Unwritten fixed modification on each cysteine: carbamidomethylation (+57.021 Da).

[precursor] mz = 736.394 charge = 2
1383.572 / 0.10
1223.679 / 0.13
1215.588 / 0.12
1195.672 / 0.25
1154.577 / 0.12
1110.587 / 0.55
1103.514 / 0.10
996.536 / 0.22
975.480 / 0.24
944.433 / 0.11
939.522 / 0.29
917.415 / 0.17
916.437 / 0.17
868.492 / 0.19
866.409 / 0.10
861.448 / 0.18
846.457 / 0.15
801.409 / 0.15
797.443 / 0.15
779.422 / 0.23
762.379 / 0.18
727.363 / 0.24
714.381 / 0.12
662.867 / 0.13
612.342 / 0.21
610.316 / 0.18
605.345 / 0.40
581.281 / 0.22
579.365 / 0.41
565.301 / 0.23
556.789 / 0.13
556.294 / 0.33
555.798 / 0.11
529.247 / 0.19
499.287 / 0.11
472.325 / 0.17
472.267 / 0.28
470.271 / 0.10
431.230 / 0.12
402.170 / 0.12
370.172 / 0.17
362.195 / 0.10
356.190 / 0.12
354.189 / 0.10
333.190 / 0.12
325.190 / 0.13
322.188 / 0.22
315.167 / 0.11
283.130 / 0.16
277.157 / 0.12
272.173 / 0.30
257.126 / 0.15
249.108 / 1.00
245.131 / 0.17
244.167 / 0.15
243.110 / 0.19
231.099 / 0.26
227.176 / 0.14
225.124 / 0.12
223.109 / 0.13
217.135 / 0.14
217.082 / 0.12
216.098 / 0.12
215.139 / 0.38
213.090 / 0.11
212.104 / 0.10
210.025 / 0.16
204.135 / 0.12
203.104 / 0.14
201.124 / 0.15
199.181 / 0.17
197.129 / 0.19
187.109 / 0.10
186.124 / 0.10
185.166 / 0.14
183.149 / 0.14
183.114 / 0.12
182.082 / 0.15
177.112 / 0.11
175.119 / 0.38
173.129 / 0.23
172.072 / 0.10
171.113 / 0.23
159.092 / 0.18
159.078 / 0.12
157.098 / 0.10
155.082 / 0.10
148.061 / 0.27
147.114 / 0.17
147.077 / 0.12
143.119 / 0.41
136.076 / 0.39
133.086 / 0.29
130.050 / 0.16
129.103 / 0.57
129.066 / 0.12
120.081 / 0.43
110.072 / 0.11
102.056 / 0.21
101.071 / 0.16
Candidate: ELGRLEVAAGNITE
Probability correct: 98%
Runners-up: none close
Modified residues: none
Share of listed intensity explained: 25%
Taxon: Marchantia polymorpha
Measured neutral mass: 1470.773 Da
Specificity: one end was not made by the enzyme
Residues the ladder does not order: E1-V7
Peaks accounted for: y2 (249.11); b11 (1110.59); a2 (215.14); b9 (939.52); y1 (148.06); y2-H2O (231.10); b10 (996.54); a1 (102.06); b12²⁺ (612.34); int AGN (243.11); b8 (868.49); y1-H2O (130.05); b7 (797.44); b13²⁺ (662.87); b12 (1223.68); b2-H2O (225.12); b11²⁺ (555.80); b9²⁺ (470.27); y3 (362.20)

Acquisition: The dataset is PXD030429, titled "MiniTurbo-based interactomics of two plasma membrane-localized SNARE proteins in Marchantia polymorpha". Sampled organism(s): Marchantia polymorpha. The digestion used trypsin. The instrument in this experiment was Q Exactive; ions were fragmented by HCD.